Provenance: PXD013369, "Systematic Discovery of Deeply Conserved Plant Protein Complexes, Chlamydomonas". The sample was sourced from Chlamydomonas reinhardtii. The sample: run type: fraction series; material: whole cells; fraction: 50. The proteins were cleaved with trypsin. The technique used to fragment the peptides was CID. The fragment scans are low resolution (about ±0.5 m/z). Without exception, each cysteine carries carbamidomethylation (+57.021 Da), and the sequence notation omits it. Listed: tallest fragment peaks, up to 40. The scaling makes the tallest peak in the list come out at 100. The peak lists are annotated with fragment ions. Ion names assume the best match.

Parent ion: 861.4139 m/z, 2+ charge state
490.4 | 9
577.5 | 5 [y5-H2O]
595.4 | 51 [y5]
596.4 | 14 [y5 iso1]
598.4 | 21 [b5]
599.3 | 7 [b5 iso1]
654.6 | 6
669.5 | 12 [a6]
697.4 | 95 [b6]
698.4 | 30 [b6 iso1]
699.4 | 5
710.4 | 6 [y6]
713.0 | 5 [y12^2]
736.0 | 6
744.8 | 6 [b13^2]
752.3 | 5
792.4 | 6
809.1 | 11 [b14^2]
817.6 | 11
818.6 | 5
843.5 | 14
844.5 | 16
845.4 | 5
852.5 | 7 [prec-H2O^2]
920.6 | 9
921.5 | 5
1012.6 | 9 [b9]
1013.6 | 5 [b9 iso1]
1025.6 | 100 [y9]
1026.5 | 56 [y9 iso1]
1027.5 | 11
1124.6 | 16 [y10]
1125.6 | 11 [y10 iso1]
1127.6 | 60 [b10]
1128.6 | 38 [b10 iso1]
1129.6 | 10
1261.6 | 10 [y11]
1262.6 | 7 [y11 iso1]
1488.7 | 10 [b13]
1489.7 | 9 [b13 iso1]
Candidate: PAEYHVPAFDPTYKS (99%)
Modifications: none
Elemental formula: C81H112N18O24
Precursor mass error: +2.1 ppm
Intensity explained: 83%
From protein: Pyruvate dehydrogenase E1 component subunit alpha (CHLRE_07g337650v5, A0A2K3DKC3)
Specificity: one end was not made by the enzyme
Order not shown by the fragments: P1-E3, P7-F9, P11-Y13